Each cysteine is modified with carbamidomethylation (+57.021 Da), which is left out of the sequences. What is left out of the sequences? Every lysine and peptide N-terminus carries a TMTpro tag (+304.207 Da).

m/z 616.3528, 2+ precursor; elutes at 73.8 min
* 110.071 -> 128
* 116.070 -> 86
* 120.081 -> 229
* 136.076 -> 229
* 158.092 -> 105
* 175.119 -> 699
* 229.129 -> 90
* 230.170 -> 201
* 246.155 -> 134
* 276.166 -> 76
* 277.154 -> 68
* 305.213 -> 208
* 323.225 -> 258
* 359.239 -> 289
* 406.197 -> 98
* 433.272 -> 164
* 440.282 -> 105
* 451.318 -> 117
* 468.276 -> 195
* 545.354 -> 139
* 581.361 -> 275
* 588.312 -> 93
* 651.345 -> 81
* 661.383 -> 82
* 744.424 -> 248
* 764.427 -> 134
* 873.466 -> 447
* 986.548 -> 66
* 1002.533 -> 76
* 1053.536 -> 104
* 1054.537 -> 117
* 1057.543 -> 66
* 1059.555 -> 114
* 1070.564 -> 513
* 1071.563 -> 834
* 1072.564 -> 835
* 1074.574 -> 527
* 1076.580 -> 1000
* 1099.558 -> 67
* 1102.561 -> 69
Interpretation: YLYEIAR
Conf.: 0.99
Modifications: only the fixed ones | Monoisotopic mass: 1230.6933 Da | Precursor mass error: -1.8 ppm | Cleavages seen: 6 of 6 | Measured neutral mass: 1230.691 Da
What each peak is:
  175.119 y1
  246.155 y2
  359.239 y3
  651.345 y5
  764.427 y6
  468.276 b1
  581.361 b2
  744.424 b3
  873.466 b4
  986.548 b5
  158.092 y1-17
  229.129 y2-17
  440.282 a1
  406.197 internal-LYE
  136.076 imm Y
  305.213 tag ion

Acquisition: Sample organism: Homo sapiens. Protease: trypsin. MS2 spectra: HCD, acquired on Orbitrap Exploris 480.